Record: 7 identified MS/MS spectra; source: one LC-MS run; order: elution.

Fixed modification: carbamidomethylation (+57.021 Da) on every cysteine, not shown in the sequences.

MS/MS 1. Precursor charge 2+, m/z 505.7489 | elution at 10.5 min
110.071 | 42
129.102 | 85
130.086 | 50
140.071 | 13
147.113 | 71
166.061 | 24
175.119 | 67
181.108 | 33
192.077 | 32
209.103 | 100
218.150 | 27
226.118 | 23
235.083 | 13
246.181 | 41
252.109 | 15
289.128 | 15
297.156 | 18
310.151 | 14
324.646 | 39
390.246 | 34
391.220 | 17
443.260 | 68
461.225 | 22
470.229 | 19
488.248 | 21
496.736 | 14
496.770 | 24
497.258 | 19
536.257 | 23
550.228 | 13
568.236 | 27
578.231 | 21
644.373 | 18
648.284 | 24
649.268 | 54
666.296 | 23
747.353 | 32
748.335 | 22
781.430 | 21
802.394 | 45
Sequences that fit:
#1 AHTEEPQAK: confident, 99%
Chemical formula: C42H67N13O16
Theoretical neutral mass: 1009.4829 Da
Protein match: Zinc phosphodiesterase ELAC protein 2 (ELAC2, Q9BQ52)
Precursor neutral mass: 1009.483 Da
Order not fixed by the main ion series: P6-Q7
Peak assignments:
- 147.113: y1
- 218.150: y2
- 443.260: y4
- 802.394: y7
- 470.229: y8^2
- 209.103: b2
- 310.151: b3
- 568.236: b5
- 129.102: y1-H2O
- 130.086: y1-NH3
- 461.225: y8-H2O^2
- 550.228: b5-H2O
- 181.108: a2
- 226.118: int(PQ)
- 297.156: int(PQA)
- 110.071: immonium H

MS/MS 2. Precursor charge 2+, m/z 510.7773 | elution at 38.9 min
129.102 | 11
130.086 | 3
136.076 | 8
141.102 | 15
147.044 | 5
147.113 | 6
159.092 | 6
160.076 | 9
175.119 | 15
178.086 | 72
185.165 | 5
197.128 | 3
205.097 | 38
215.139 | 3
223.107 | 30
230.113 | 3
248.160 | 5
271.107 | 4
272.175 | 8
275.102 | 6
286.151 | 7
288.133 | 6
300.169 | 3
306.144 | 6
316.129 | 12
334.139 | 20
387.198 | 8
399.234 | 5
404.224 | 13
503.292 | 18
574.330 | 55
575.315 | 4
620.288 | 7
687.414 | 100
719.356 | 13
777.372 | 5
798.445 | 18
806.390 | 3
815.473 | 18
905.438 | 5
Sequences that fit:
#1 (+42.01)-YQLAVTQR: confident, 99%
Chemical formula: C45H73N13O14
Theoretical neutral mass: 1019.5400 Da
Protein match: Amine oxidase [copper-containing] 3 (AOC3, Q16853)
Precursor neutral mass: 1019.540 Da
Order not fixed by the main ion series: T6-Q7
Peak assignments:
- 175.119: y1
- 404.224: y3
- 503.292: y4
- 574.330: y5
- 687.414: y6
- 815.473: y7
- 334.139: b2
- 286.151: y2-NH3
- 387.198: y3-NH3
- 798.445: y7-NH3
- 399.234: y7-H2O^2
- 316.129: b2-H2O
- 178.086: a1
- 306.144: a2
- 230.113: int(TQ)
- 136.076: immonium Y

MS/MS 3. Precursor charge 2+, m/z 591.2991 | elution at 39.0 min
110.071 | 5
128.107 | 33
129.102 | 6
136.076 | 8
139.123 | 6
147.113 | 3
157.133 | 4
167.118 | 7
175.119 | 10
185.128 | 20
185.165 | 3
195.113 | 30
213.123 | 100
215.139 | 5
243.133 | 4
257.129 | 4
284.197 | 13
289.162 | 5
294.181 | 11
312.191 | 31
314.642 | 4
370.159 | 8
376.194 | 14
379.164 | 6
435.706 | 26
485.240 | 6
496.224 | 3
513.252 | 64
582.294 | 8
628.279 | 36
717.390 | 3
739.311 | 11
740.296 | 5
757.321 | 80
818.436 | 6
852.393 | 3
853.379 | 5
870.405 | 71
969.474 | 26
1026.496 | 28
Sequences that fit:
#1 (+42.01)-LGVIEDHSNR: confident, 99%
Chemical formula: C49H80N16O18
Theoretical neutral mass: 1180.5837 Da
Precursor neutral mass: 1180.584 Da
Order not fixed by the main ion series: none
Peak assignments:
- 175.119: y1
- 289.162: y2
- 376.194: y3
- 513.252: y4
- 628.279: y5
- 314.642: y5^2
- 757.321: y6
- 379.164: y6^2
- 870.405: y7
- 435.706: y7^2
- 969.474: y8
- 485.240: y8^2
- 1026.496: y9
- 213.123: b2
- 312.191: b3
- 496.224: y4-NH3
- 739.311: y6-H2O
- 740.296: y6-NH3
- 370.159: y6-H2O^2
- 852.393: y7-H2O
- 853.379: y7-NH3
- 195.113: b2-H2O
- 294.181: b3-H2O
- 128.107: a1
- 185.128: a2
- 284.197: a3
- 582.294: p-H2O^2
- 215.139: int(IE-CO)
- 243.133: int(IE)
- 110.071: immonium H

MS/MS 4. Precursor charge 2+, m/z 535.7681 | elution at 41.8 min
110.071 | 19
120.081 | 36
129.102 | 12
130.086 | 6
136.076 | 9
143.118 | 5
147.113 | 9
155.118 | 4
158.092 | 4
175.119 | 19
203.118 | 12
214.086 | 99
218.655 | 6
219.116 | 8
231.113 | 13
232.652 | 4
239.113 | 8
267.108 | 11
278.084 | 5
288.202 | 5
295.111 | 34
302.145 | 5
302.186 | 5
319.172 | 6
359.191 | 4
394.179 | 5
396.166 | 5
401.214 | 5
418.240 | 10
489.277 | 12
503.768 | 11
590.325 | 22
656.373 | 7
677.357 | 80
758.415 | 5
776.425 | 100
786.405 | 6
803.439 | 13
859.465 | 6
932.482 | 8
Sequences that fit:
#1 FM(+15.99)VSTAVGSR: confident, 99%
Chemical formula: C45H75N13O15S
Theoretical neutral mass: 1069.5226 Da
Protein match: Supervillin (SVIL, O95425)
Precursor neutral mass: 1069.522 Da
Order not fixed by the main ion series: F1-M2, G8-S9
Peak assignments:
- 175.119: y1
- 319.172: y3
- 418.240: y4
- 489.277: y5
- 590.325: y6
- 677.357: y7
- 776.425: y8
- 295.111: b2
- 394.179: b3
- 158.092: y1-NH3
- 302.145: y3-NH3
- 401.214: y4-NH3
- 758.415: y8-H2O
- 859.465: y9-CH4SO
- 231.113: b2-CH4SO
- 503.768: p-CH4SO^2
- 359.191: int(VSTA)
- 120.081: immonium F

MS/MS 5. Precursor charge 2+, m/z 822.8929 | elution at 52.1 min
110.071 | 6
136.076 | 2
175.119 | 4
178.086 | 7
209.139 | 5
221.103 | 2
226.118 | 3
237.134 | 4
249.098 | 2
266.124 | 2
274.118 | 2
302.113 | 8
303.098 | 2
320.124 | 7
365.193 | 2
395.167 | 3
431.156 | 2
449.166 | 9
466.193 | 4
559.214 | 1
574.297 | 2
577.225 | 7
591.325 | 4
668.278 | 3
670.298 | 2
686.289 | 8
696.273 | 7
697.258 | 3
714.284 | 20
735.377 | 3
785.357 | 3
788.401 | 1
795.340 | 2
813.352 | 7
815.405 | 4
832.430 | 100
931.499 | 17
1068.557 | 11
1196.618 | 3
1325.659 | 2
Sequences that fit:
#1 (+42.01)-YNEQHVPGSPFTAR: confident, 99%
Chemical formula: C73H105N21O23
Theoretical neutral mass: 1643.7692 Da
Protein match: Filamin-A (FLNA, P21333)
Precursor neutral mass: 1643.771 Da
Order not fixed by the main ion series: Y1-N2, G8-S9, P10-A13
Peak assignments:
- 175.119: y1
- 591.325: y5
- 735.377: y7
- 832.430: y8
- 931.499: y9
- 1068.557: y10
- 1196.618: y11
- 1325.659: y12
- 320.124: b2
- 449.166: b3
- 577.225: b4
- 714.284: b5
- 813.352: b6
- 574.297: y5-NH3
- 815.405: y8-NH3
- 302.113: b2-H2O
- 303.098: b2-NH3
- 431.156: b3-H2O
- 559.214: b4-H2O
- 696.273: b5-H2O
- 697.258: b5-NH3
- 795.340: b6-H2O
- 178.086: a1
- 686.289: a5
- 785.357: a6
- 209.139: int(HV-CO)
- 237.134: int(HV)
- 266.124: int(QH)
- 365.193: int(QHV)
- 395.167: int(EQH)
- 110.071: immonium H
- 136.076: immonium Y

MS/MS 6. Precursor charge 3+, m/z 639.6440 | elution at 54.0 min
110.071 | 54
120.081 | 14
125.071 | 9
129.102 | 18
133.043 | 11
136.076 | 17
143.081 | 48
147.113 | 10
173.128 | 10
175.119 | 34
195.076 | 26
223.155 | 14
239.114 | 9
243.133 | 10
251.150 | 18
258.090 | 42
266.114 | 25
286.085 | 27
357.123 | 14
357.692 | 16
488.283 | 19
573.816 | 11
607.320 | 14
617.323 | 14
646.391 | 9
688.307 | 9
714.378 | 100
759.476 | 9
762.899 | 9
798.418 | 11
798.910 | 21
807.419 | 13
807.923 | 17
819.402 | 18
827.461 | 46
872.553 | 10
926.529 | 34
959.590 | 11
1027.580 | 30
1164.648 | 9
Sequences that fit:
#1 (+42.01)-TCAYTNHTVLPEALER: confident, 99%
Chemical formula: C82H129N23O28S
Theoretical neutral mass: 1915.9098 Da
Precursor neutral mass: 1915.910 Da
Order not fixed by the main ion series: T1-C2, A3-H7, A13-E15
Peak assignments:
- 175.119: y1
- 488.283: y4
- 617.323: y5
- 714.378: y6
- 357.692: y6^2
- 827.461: y7
- 926.529: y8
- 1027.580: y9
- 807.419: y14^2
- 573.816: y10-H2O^2
- 762.899: y13-H2O^2
- 798.418: y14-H2O^2
- 798.910: y14-NH3^2
- 286.085: b2-H2O
- 357.123: b3-H2O
- 239.114: int(HT)
- 243.133: int(LE)
- 110.071: immonium H
- 133.043: immonium C(cam)
- 136.076: immonium Y
- 807.923: y14^2 13C

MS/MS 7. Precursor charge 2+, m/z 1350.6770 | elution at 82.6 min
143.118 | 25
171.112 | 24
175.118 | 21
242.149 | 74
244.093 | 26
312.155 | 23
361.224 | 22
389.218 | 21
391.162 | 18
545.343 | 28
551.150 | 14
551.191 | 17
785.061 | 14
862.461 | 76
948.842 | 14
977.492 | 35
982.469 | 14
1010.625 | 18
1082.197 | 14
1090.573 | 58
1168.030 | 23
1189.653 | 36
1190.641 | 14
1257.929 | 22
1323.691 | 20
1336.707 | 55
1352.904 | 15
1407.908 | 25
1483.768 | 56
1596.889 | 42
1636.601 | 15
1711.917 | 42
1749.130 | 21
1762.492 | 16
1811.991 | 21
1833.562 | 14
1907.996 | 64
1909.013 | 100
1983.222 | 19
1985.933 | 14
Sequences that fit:
#1 AVAFQDCPVDLFFVLDTSESVALR with an M+1 precursor: fairly confident, 90%
Chemical formula: C122H187N29O38S
Theoretical neutral mass: 2698.3313 Da
Protein match: Collagen alpha-1(VI) chain (COL6A1, P12109)
Precursor neutral mass: 2699.339 Da (M+1 peak)
Order not fixed by the main ion series: A1-V2, Q5-C7, P8-V9, T17-E19, S20-L23
Peak assignments:
- 175.118: y1
- 545.343: y5
- 862.461: y8
- 977.492: y9
- 1090.573: y10
- 1189.653: y11
- 1336.707: y12
- 1483.768: y13
- 1596.889: y14
- 1711.917: y15
- 1907.996: y17
- 171.112: b2
- 242.149: b3
- 389.218: b4
- 143.118: a2
- 361.224: a4
- 244.093: int(QD)
- 312.155: int(PVD)
- 391.162: int(FQD)
- 551.191: int(FQDC)
- 1909.013: y17 13C

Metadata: The biological source of the sample is Homo sapiens. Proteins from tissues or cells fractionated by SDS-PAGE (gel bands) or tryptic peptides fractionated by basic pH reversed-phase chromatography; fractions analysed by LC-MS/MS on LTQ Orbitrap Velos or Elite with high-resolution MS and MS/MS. Recorded for this sample: clinical group: histologically normal; time: adult; material: rectum; extract: SDS-PAGE gel protein fractionation; method: gel fractionation, LTQ Orbitrap Elite; fraction: 12. Proteins were subjected to digestion with trypsin. The peptide ions were fragmented by HCD.